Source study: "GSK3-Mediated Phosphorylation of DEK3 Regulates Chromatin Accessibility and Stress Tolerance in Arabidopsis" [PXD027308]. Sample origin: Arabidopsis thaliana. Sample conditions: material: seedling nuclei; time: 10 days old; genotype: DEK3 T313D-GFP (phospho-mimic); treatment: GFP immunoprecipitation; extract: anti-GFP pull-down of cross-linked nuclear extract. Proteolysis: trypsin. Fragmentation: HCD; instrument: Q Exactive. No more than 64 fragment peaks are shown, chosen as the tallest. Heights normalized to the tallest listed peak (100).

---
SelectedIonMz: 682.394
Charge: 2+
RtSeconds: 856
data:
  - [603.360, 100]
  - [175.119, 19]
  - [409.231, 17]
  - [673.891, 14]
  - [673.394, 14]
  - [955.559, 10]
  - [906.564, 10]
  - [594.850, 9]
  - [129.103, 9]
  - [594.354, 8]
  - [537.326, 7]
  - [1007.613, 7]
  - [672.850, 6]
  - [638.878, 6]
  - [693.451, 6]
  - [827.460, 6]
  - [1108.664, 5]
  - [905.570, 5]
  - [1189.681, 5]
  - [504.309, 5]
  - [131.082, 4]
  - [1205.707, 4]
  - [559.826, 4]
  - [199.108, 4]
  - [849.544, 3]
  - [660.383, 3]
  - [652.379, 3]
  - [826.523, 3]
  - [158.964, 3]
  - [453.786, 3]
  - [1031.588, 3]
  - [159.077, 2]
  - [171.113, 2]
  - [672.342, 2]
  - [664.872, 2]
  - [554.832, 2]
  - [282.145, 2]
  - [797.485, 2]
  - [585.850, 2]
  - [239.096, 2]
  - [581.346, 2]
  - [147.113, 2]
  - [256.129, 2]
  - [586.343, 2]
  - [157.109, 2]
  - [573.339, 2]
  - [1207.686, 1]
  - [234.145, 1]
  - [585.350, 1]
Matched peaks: y1 (175.119), y3 (409.231), y4 (537.326), y5 (693.451), y7 (849.544), y8 (906.564), y8²⁺ (453.786), y9 (1007.613), y9²⁺ (504.309), y10 (1108.664), y10²⁺ (554.832), y11 (1205.707), y11²⁺ (603.360), y12²⁺ (638.878), b2 (159.077), b3 (256.129), b9 (827.460), b10 (955.559), y1-H2O (157.109), y11-H2O²⁺ (594.354), y11-NH3²⁺ (594.850), a2 (131.082), prec-H2O²⁺ (673.394), internal PT-CO (171.113), internal PT (199.108), prec-H2O²⁺ isotope (673.891)
Likeliest peptide: SAPTTGGVK[Dimethyl]KPHR
Certainty: 90%
Mods: dimethylation on K9 | Molecular formula: C59H102N20O17 | Calculated mass: 1362.7732 Da | Backbone bonds with an ion: 10 of 12 | Observed mass: 1362.773 Da | Stretches of unproven order: G7-V8, P11-H12